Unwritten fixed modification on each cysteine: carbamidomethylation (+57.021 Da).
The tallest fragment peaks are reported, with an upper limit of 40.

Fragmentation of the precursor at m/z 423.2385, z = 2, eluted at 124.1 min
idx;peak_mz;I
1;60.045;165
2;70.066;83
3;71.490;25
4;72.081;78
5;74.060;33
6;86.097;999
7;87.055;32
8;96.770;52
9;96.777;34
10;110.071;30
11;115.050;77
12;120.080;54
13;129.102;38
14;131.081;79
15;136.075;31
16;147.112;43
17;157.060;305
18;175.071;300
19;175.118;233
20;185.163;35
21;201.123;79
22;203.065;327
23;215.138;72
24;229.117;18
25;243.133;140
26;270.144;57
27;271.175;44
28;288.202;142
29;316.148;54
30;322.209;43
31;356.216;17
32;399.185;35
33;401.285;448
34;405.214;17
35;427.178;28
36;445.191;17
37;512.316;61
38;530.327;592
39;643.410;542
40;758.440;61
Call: SDLELIR (confident)
PTMs: none
Elemental formula: C36H64N10O13
Calculated mass: 844.4654 Da
Mass error: -3.5 ppm
Intensity explained: 79%
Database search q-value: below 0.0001
Labelled peaks: 60.045 is a(1) | 86.097 is Imm-L/I | 175.071 is a(2) | 175.118 is y(1) | 201.123 is DL-CO internal | 203.065 is b(2) | 215.138 is LE-CO internal | 229.117 is DL internal | 243.133 is LE internal | 271.175 is y(2)-NH3 | 288.202 is y(2) | 316.148 is b(3) | 322.209 is y(5)^2+ | 356.216 is LEL internal | 401.285 is y(3) | 427.178 is b(4)-H2O | 445.191 is b(4) | 512.316 is y(4)-H2O | 530.327 is y(4) | 643.410 is y(5) | 758.440 is y(6)

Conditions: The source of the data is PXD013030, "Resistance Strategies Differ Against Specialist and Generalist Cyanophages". Sample details: organism: Synechococcus; treatment: cyanophage infection. Enzyme: trypsin. Mass spectrometer Q Exactive, fragmentation HCD.